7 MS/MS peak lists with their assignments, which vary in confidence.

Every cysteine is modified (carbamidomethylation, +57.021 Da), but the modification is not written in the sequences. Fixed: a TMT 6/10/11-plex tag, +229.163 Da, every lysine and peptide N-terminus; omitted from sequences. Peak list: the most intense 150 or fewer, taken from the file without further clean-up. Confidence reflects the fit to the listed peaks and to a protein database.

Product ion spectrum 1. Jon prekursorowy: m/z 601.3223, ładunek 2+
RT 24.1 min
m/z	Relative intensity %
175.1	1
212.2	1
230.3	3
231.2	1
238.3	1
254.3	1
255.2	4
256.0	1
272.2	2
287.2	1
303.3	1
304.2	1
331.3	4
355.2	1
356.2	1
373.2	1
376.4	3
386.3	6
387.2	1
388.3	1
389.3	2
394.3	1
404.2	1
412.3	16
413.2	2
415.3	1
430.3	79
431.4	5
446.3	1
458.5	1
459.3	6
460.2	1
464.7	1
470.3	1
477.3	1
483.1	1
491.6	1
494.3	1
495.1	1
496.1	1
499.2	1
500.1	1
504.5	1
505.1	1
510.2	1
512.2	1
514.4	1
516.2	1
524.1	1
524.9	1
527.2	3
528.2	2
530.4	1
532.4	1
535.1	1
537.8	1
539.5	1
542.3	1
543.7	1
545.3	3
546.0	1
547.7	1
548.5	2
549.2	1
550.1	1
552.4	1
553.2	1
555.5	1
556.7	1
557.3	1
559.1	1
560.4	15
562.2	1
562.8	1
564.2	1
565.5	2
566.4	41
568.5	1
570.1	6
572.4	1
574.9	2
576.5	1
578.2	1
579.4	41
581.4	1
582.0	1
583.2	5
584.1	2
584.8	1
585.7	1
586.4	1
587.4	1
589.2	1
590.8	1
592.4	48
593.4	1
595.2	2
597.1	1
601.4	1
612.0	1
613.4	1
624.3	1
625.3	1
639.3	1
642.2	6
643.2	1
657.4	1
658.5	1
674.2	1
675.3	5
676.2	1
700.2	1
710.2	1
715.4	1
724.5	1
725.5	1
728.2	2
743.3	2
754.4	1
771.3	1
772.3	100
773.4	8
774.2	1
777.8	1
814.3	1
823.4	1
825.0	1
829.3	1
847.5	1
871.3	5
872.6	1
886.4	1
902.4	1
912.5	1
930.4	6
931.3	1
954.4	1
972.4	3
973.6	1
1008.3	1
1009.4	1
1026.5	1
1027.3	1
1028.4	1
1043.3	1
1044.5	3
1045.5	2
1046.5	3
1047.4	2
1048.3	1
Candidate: TGATPN(deam)GTPR (0.99)
Explained peaks:
y2 272.2
y4 430.3
y5 545.3
y6 642.2
y9 871.3
b1 331.3
b3 459.3
b4 560.4
b6 772.3
b8 930.4
y2-NH3 255.2
y4-H2O 412.3
y5-H2O 527.2
precursor-H2O++ 592.4
y4-H2O iso1 413.2
b3 iso1 460.2
y6 iso1 643.2
b6 iso1 773.4
b8 iso1 931.3

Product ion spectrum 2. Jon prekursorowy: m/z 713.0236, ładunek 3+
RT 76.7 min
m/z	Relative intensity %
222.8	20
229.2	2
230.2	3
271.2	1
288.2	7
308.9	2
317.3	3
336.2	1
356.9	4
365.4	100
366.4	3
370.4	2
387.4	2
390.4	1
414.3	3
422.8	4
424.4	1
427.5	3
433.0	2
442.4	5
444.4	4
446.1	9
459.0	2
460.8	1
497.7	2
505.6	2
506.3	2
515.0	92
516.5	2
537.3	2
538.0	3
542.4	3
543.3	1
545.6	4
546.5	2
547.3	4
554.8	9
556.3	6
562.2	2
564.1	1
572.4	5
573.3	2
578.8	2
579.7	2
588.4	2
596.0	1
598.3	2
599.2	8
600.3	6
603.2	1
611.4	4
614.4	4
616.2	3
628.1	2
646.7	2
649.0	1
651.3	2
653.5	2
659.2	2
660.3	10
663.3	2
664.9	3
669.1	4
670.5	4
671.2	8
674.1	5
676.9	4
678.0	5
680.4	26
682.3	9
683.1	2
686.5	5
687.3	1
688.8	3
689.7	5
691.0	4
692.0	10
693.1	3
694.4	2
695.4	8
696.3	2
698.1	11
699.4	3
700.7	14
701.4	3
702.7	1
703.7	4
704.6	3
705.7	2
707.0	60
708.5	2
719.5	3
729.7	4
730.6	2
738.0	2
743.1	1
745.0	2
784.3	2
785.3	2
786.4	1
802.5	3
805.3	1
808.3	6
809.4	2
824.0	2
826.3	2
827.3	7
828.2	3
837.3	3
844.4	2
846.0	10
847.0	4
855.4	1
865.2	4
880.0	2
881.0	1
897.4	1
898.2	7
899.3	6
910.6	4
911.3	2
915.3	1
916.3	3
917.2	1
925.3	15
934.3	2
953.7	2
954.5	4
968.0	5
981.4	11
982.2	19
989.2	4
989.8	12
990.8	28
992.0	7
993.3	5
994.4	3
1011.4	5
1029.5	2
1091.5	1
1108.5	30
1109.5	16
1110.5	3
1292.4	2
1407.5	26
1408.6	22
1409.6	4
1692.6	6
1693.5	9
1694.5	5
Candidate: SETCTGQDLADLGDRLR picked at isotope +1 (0.99)
Explained peaks:
y2 288.2
y3 444.4
y3++ 222.8
y5 616.2
y6++ 365.4
y7 844.4
y9++ 515.0
y10++ 572.4
y12++ 664.9
y15++ 846.0
b2 446.1
b3 547.3
b5 808.3
b6 865.2
b8 1108.5
b8++ 554.8
b9++ 611.4
b10 1292.4
b11 1407.5
b14 1692.6
b15++ 925.3
b16++ 981.4
y5-H2O 598.3
y5-NH3 599.2
y7-NH3 827.3
b11-H2O++ 695.4
b5 iso1 809.4
y7-NH3 iso1 828.2
b8 iso1 1109.5
b11 iso1 1408.6

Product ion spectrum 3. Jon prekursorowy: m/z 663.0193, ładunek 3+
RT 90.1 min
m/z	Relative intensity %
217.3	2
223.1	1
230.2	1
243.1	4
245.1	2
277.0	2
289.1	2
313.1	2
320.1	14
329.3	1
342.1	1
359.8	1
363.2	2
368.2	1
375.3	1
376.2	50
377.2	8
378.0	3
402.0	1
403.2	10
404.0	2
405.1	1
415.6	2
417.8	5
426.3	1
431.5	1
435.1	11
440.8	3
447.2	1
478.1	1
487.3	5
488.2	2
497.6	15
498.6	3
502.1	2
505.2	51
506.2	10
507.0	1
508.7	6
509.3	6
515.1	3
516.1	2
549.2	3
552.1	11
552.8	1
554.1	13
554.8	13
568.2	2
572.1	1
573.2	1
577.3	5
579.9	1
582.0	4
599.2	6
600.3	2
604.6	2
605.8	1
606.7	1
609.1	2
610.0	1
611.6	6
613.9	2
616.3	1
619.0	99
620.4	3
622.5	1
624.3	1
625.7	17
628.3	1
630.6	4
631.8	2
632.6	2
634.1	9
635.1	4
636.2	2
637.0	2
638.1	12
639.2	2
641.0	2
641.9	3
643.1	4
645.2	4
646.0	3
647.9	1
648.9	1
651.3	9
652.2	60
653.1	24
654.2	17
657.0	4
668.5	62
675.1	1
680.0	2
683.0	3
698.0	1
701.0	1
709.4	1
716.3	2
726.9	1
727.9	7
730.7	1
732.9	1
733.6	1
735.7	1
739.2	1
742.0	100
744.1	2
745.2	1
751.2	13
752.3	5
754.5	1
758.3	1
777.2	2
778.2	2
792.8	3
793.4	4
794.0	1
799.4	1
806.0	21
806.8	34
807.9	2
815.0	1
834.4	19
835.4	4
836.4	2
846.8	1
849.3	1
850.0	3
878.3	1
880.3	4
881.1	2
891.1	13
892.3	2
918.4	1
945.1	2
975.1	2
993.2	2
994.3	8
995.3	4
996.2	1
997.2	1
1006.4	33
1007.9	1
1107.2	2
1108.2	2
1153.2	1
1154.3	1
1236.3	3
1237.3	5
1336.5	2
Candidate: FTCPVCLEVFEK (0.99)
Explained peaks:
y1 376.2
y2 505.2
y3 652.2
y4 751.2
y5 880.3
y5++ 440.8
y7++ 577.3
y11++ 806.0
b3 638.1
b5 834.4
b6 994.3
b7++ 554.1
b8 1236.3
b8++ 619.0
b9++ 668.5
b10++ 742.0
b11++ 806.8
y3-H2O 634.1
b6++ or y6++ 497.6
y2 iso1 506.2
y3-H2O iso1 635.1
b3 iso1 639.2
y3 iso1 653.1
y4 iso1 752.3
b5 iso1 835.4
y5 iso1 881.1
b6 iso1 995.3

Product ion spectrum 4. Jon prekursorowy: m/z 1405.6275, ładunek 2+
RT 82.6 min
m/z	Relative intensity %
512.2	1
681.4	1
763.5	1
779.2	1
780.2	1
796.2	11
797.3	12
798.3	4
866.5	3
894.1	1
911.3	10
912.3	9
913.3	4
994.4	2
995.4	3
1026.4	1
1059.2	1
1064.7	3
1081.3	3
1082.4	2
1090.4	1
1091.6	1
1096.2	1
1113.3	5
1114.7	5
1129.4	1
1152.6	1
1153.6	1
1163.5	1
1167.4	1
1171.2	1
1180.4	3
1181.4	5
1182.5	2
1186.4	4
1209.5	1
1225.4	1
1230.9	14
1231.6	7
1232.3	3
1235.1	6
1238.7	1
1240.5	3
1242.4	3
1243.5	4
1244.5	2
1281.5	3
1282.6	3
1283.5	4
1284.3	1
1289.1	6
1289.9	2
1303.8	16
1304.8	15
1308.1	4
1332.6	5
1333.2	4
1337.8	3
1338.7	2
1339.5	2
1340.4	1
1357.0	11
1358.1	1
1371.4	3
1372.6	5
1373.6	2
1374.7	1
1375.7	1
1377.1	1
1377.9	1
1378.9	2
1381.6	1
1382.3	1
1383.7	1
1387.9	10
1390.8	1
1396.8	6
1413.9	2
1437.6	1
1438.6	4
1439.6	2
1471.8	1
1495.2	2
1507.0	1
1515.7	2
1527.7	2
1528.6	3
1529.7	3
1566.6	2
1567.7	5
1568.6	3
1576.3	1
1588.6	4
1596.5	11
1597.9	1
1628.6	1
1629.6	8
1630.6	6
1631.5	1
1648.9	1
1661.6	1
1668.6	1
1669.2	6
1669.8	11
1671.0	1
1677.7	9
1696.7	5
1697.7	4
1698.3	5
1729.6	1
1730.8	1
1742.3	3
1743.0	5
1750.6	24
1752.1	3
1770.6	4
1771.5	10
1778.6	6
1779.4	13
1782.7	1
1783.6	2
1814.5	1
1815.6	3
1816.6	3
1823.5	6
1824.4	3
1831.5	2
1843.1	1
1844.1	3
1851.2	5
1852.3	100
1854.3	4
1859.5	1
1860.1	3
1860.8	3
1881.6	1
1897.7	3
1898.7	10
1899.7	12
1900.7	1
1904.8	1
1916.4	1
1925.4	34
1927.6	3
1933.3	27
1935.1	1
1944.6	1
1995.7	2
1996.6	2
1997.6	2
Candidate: YGSGSGQQ(deam)SVTGVEESDDANSYWR picked at isotope +1 (0.60); YGSGSGQQSVTGVEESDDAN(deam)SYWR picked at isotope +1 (0.10); YGSGSGQ(deam)QSVTGVEESDDANSYWR picked at isotope +1 (0.05); something unlisted (0.25)
Explained peaks under the best match:
y6 796.2
y7 911.3
y9 1113.3
y10 1242.4
y11 1371.4
y13 1527.7
y22++ 1180.4
b7 866.5
b8 995.4
b10 1181.4
b11 1282.6
b13 1438.6
b14 1567.7
b15 1696.7
b16 1783.6
b17 1898.7
b10 iso1 1182.5
b13 iso1 1439.6
b14 iso1 1568.6
b15 iso1 1697.7
b17 iso1 1899.7

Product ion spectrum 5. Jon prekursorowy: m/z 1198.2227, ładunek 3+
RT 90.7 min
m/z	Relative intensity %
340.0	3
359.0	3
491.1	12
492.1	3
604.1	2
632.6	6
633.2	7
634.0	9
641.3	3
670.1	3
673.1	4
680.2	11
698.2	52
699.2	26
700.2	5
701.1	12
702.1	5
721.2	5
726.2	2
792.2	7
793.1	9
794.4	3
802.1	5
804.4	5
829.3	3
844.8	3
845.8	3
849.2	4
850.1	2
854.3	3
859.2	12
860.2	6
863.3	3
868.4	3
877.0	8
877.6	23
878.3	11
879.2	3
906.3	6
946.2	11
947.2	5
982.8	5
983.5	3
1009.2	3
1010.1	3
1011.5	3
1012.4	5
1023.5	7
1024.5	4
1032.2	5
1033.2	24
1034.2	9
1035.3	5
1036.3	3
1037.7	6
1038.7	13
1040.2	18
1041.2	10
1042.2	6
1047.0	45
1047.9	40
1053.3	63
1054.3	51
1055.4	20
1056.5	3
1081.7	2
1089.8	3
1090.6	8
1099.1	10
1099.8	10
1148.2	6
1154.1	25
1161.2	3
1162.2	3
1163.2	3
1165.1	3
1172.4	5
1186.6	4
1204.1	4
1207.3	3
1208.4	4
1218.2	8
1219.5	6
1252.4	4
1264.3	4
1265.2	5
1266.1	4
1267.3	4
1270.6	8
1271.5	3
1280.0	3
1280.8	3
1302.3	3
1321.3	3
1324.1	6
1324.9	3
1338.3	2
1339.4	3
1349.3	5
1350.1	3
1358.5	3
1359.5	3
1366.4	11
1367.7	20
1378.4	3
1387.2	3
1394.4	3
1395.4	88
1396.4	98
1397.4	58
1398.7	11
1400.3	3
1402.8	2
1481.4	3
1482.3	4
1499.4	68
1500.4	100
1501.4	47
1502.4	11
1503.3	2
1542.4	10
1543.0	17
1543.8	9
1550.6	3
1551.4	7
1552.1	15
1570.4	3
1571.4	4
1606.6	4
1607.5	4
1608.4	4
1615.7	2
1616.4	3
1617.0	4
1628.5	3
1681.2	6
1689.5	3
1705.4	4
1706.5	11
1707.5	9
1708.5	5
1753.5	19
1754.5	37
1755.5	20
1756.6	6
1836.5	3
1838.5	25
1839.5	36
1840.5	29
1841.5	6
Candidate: LYQSAGGM(ox)PGGMPGGFPGGGAPPSGGASSGPTIEEVD picked at isotope +1 (0.60); something unlisted (0.40)
Explained peaks:
y4 491.1
y7 802.1
y8 859.2
y9 946.2
y10 1033.2
y12 1161.2
y16 1499.4
y21 1838.5
b4 721.2
b5 792.2
b6 849.2
b7 906.3
b8 1053.3
b12++ 698.2
b15 1606.6
b16 1753.5
b21++ 1047.0
y16-H2O 1481.4
b12-NH3 1378.4
a7 878.3
b12 or b30++ 1395.4
y4 iso1 492.1
b6 iso1 850.1
y8 iso1 860.2
y9 iso1 947.2
y10 iso1 1034.2
b8 iso1 1054.3
b15 iso1 1607.5

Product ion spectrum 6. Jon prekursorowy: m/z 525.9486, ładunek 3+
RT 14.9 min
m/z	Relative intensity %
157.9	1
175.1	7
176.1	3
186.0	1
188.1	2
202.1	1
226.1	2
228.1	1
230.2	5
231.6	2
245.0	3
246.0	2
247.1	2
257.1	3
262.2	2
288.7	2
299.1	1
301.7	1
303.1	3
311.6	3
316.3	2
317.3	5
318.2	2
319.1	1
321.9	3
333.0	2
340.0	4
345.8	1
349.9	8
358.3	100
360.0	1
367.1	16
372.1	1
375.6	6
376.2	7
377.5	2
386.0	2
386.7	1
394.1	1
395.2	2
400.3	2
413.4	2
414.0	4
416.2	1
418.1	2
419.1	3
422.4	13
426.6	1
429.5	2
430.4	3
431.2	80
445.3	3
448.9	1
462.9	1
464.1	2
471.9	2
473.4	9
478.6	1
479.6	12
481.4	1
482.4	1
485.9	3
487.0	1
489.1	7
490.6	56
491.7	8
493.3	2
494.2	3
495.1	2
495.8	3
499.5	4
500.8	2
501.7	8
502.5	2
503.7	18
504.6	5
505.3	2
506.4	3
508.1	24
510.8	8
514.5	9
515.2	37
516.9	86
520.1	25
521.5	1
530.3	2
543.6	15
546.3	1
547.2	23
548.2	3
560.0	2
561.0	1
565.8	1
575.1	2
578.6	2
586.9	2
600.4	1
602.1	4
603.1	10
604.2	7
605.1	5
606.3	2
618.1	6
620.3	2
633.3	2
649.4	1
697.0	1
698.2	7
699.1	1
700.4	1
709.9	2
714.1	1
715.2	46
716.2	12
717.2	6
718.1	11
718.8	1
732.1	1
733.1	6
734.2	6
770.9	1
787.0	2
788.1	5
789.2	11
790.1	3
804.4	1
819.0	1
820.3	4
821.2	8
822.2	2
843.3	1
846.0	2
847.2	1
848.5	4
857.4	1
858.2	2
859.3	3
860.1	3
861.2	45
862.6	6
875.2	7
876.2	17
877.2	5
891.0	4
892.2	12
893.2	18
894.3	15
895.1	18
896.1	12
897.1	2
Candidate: SQCQQPAGNK (0.99)
Explained peaks:
y1 376.2
y3 547.2
y5 715.2
y5++ 358.3
b2 445.3
b4 733.1
b4++ 367.1
b5 861.2
b5++ 431.2
b6++ 479.6
b7++ 515.2
b8++ 543.6
y6++ or b5-H2O++ 422.4
precursor-H2O+++ 520.1
y3 iso1 548.2
y5 iso1 716.2

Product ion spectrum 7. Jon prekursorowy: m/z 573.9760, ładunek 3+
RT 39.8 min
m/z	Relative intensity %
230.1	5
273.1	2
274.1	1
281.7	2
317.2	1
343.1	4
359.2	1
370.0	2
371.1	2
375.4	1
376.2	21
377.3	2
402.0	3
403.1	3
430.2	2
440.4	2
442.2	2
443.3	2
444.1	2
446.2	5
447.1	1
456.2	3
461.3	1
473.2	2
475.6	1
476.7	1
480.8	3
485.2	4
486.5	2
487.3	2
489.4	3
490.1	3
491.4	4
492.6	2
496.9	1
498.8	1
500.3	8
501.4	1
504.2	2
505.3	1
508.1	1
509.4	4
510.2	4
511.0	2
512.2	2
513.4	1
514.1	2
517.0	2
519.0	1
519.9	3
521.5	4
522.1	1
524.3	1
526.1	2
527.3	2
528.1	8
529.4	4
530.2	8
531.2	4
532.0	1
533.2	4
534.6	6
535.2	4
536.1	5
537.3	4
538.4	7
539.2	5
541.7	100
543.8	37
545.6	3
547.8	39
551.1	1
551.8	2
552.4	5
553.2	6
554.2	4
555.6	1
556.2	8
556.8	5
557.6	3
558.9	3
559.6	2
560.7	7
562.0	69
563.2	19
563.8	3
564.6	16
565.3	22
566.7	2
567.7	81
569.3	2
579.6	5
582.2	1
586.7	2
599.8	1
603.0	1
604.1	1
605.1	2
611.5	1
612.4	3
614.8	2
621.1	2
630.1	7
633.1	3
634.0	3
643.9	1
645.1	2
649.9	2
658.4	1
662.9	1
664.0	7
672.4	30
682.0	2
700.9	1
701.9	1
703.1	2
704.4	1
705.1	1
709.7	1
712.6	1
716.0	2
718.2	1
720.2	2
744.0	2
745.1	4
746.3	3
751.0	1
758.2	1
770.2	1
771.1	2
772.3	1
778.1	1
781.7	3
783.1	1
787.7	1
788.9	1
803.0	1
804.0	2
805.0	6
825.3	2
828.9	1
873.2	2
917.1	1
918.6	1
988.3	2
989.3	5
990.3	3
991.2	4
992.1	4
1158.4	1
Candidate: ESPSPTGNSAWK picked at isotope +1 (0.99)
Explained peaks:
y1 376.2
y2 562.0
y3 633.1
b4 630.1
b8++ 500.3
b9++ 543.8
b11++ 672.4
precursor-H2O+++ 567.7
y1 iso1 377.3
y2 iso1 563.2

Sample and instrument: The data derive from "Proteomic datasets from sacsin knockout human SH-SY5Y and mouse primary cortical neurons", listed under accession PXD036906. Sample from Mus musculus. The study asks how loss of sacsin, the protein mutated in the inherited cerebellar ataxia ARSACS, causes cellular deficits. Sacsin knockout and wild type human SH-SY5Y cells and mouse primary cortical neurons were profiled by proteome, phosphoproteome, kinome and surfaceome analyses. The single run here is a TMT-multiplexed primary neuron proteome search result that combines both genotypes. The protease here was trypsin. Fragmentation was done with CID. Fragment m/z values are accurate only to about 0.5.